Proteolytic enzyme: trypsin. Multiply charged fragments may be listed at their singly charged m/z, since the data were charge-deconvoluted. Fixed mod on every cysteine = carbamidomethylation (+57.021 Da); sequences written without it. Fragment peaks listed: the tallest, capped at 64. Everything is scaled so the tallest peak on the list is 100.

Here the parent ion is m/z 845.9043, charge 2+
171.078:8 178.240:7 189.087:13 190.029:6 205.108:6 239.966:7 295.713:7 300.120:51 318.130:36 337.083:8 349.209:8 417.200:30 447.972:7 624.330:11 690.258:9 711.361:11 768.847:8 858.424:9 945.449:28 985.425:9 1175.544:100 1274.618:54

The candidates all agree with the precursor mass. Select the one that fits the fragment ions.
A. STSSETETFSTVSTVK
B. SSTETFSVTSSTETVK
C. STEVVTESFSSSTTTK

Answer: C
Totals of matched b and y ions: 1 for A, 0 for B and 10 for C.

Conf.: 99%
Peak identities: 171.078 = b2-H2O | 189.087 = b2 | 300.120 = b3-H2O | 318.130 = b3 | 349.209 = y3 | 417.200 = b4 | 624.330 = y6 | 711.361 = y7 | 858.424 = y8 | 945.449 = y9 | 1175.544 = y11 | 1274.618 = y12